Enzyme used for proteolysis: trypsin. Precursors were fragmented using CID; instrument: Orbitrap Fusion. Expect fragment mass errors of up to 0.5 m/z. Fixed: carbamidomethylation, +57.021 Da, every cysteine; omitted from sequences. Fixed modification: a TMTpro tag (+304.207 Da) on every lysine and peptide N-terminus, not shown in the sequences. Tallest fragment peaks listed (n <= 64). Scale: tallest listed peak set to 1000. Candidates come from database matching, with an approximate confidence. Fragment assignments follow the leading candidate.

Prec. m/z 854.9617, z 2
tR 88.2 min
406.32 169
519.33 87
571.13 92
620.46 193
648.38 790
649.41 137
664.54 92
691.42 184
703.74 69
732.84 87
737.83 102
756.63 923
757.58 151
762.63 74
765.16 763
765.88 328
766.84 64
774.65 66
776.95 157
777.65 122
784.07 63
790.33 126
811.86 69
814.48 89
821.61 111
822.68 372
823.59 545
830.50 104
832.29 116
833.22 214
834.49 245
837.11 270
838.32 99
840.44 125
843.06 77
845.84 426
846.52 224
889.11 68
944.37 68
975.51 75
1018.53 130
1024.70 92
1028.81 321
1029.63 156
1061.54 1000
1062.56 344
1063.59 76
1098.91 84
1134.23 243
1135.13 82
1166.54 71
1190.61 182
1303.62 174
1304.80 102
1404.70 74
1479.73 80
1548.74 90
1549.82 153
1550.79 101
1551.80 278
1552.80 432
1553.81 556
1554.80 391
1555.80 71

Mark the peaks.
691.42 [y7]; 1061.54 [y11]; 1190.61 [y12 +E]; 1303.62 [y13 +L]; 406.32 [b1 +T]; 519.33 [b2 +L]; 648.38 [b3 +E]; 1018.53 [b7]; 814.48 [b5-H2O]; 620.46 [a3 or y6]; 845.84 [precursor-H2O(2+)]; 649.41 [b3 M+1]; 1062.56 [y11 M+1]; 1304.80 [y13 M+1]

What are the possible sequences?
TLEPSGEASTSLGR (firm, 99%)

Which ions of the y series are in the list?
y7, y11, y12 and y13.